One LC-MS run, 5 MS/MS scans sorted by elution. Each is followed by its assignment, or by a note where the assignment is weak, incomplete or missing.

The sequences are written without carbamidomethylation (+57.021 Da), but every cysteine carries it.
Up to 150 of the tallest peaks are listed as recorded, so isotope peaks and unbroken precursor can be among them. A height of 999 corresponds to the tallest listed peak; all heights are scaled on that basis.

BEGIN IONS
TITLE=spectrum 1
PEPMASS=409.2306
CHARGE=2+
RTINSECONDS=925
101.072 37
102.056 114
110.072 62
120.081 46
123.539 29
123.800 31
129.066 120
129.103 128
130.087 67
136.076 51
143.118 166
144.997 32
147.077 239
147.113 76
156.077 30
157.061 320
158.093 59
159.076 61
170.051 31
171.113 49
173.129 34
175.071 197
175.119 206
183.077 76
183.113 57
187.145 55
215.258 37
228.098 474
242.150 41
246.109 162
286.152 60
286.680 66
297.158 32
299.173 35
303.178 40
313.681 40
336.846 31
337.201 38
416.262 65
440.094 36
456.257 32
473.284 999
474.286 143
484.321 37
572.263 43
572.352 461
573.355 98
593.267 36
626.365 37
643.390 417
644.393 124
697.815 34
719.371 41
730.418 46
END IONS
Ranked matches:
  SSAVGIQR, 0.99
Mods: none; Calculated monoisotopic mass: 816.4454 Da; Precursor error: +1.6 ppm; Order not fixed by the main ion series: none
Peak assignments: 175.119 -> y1 +R, 303.178 -> y2 +Q, 416.262 -> y3 +I, 473.284 -> y4 +G, 572.352 -> y5 +V, 286.680 -> y5^2+, 643.390 -> y6 +A, 730.418 -> y7 +S, 175.071 -> b2 +SS, 246.109 -> b3 +A, 158.093 -> y1-17, 286.152 -> y2-17, 456.257 -> y4-17, 626.365 -> y6-17, 157.061 -> b2-18, 228.098 -> b3-18, 147.077 -> a2, 143.118 -> int. AV-28, 159.076 -> int. SA, 171.113 -> int. AV, 242.150 -> int. IQ, 299.173 -> int. GIQ, 101.072 -> imm(Q), 474.286 -> y4 13C, 573.355 -> y5 13C, 644.393 -> y6 13C

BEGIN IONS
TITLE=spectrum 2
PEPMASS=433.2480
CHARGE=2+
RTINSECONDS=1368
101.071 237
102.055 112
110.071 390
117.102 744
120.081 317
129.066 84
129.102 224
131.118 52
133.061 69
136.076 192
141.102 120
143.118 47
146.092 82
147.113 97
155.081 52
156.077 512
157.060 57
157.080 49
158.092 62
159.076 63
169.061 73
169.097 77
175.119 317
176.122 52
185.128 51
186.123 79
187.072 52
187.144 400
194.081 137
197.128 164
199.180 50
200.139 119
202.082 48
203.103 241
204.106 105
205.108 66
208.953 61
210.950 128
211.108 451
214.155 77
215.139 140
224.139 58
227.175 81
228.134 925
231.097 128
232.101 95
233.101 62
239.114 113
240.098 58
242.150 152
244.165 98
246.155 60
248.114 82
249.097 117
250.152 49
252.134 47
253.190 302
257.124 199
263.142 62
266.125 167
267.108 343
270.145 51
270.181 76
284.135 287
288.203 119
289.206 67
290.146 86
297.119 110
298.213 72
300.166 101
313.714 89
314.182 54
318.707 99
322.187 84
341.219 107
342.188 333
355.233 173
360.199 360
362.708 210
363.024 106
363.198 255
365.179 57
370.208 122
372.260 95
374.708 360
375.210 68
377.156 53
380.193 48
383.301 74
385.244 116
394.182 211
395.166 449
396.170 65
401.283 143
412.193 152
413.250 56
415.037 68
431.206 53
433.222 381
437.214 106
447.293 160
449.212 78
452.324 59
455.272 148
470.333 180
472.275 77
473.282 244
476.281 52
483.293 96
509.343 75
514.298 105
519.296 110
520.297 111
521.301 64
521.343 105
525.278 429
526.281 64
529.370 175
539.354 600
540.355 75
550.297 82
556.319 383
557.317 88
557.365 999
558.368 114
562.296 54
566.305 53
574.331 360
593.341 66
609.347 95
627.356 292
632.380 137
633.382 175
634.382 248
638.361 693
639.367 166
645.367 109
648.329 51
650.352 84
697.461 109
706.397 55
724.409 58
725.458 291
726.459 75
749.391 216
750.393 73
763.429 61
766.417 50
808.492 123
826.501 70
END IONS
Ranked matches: no reliable match

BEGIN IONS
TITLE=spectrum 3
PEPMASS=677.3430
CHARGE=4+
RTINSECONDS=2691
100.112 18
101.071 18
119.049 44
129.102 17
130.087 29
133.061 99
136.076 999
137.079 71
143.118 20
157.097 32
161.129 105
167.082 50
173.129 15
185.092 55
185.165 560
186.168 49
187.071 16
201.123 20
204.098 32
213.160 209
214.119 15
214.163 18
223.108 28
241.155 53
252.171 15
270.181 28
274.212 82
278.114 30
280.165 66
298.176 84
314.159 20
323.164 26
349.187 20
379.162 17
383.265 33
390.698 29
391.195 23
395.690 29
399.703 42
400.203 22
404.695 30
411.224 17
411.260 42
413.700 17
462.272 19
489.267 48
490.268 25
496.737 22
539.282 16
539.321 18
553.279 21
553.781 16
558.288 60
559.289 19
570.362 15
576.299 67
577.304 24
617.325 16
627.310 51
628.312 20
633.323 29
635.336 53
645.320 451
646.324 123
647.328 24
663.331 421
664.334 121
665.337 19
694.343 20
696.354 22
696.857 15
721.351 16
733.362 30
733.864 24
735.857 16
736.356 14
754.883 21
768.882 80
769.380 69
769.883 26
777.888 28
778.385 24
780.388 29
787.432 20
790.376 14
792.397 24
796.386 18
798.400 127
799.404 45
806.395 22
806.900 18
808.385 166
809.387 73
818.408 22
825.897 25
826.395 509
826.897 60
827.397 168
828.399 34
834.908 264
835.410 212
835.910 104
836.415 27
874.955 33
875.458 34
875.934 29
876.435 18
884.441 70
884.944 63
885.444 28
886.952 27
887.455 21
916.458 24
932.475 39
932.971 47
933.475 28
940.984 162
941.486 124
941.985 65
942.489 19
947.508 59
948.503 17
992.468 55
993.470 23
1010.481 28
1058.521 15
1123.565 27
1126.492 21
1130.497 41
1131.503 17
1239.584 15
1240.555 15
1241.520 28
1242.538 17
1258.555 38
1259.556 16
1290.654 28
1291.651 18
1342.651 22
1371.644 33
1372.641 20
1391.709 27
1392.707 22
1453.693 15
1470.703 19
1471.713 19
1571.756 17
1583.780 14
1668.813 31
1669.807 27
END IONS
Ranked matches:
  (pyro)-QLLEHRDFIGLDYPSLYMCKPK, 0.90
Mods: cyclisation to pyroglutamate on the N-terminus; Calculated monoisotopic mass: 2705.3346 Da; Precursor error: +3.1 ppm; Order not fixed by the main ion series: Q1-L3, E4-D7, F8-I9, G10-Y13, P14-S15, M18-K22
Peak assignments: 663.331 -> y5, 826.395 -> y6 +Y, 413.700 -> y6^2+, 1123.565 -> y9 +PSL, 1571.756 -> y13, 916.458 -> y15^2+ +FI, 790.376 -> y19^3+, 1583.780 -> b13, 792.397 -> b13^2+, 884.441 -> b15^2+ +PS, 940.984 -> b16^2+ +L, 129.102 -> y1-18, 130.087 -> y1-17, 553.279 -> y9-18^2+, 875.934 -> b15-17^2+, 932.475 -> b16-17^2+, 280.165 -> int. PSL-18, 298.176 -> int. PSL, 101.071 -> imm(Q), 136.076 -> imm(Y), 137.079 -> imm(Y) 13C, 553.781 -> y9-18^2+ 13C, 664.334 -> y5 13C, 665.337 -> y5 13C2, 827.397 -> y6 13C, 828.399 -> y6 13C2, 876.435 -> b15-17^2+ 13C, 884.944 -> b15^2+ 13C, 885.444 -> b15^2+ 13C2, 932.971 -> b16-17^2+ 13C, 933.475 -> b16-17^2+ 13C2, 941.486 -> b16^2+ 13C, 941.985 -> b16^2+ 13C2, 942.489 -> b16^2+ 13C3

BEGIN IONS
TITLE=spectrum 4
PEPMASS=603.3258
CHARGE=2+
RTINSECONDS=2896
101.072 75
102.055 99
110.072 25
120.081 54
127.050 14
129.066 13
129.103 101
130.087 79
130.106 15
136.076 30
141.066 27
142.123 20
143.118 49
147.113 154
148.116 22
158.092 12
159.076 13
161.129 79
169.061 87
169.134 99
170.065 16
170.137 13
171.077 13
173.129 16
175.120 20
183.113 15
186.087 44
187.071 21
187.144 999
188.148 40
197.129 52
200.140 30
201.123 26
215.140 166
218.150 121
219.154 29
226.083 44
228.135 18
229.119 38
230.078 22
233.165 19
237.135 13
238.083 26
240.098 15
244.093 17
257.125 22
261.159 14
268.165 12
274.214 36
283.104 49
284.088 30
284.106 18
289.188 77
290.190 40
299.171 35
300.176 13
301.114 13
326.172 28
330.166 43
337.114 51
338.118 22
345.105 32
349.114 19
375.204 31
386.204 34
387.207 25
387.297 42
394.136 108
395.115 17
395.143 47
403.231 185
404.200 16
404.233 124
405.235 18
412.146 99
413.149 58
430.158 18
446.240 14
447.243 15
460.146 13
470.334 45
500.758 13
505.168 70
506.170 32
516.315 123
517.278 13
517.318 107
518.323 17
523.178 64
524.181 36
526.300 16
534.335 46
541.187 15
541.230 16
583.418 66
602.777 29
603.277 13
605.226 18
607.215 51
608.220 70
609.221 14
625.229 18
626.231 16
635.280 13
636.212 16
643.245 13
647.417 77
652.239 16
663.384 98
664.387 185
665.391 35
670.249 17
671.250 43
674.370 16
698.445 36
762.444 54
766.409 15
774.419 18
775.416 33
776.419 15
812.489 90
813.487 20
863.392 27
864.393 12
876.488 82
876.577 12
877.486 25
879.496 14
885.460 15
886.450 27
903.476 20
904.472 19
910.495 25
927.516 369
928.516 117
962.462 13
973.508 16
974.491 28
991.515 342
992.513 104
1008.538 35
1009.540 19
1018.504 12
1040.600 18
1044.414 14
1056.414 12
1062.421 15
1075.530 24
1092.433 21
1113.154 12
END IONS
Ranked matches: unassigned

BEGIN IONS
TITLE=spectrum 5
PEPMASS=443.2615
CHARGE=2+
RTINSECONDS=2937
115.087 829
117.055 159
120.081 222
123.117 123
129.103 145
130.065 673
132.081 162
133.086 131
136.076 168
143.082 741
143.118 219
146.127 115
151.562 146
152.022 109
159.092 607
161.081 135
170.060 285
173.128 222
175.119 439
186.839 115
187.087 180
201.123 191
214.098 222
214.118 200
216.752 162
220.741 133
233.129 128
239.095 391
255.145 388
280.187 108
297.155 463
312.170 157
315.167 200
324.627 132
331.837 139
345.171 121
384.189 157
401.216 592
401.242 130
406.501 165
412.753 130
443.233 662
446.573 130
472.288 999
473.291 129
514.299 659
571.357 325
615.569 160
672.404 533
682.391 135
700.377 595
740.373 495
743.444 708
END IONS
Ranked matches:
  AAALSTVPR, 0.50
  other, 0.50
Peak assignments: 175.119 -> y1 +R, 472.288 -> y4 +TVP, 672.404 -> y6 +LS, 743.444 -> y7 +A, 143.082 -> b2 +AA, 214.118 -> b3 +A, 255.145 -> y2-17, 115.087 -> a2, 401.242 -> int. LSTV, 473.291 -> y4 13C

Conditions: The enzyme used for digestion was trypsin. The spectra were recorded on Q Exactive HF-X.